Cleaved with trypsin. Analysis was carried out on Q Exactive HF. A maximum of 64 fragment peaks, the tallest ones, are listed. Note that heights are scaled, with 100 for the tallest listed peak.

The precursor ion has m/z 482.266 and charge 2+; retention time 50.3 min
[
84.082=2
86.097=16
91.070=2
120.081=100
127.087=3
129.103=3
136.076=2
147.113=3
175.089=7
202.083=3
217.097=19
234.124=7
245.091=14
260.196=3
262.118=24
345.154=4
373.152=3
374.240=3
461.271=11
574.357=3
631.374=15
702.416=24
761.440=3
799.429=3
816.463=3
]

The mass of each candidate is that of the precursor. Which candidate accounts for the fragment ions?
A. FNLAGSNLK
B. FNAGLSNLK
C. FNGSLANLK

Candidate B. Compare the matched b and y ions: 7 for A, 9 for B and 6 for C.

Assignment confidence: 0.99
Marked peaks: y1 = 147.113, y2 = 260.196, y3 = 374.240, y4 = 461.271, y5 = 574.357, y6 = 631.374, y7 = 702.416, y8 = 816.463, b2 = 262.118, y1-H2O = 129.103, y8-NH3 = 799.429, b2-NH3 = 245.091, b4-NH3 = 373.152, a2 = 234.124, internal SN = 202.083, immonium K-NH3 = 84.082, immonium L/I = 86.097, immonium F = 120.081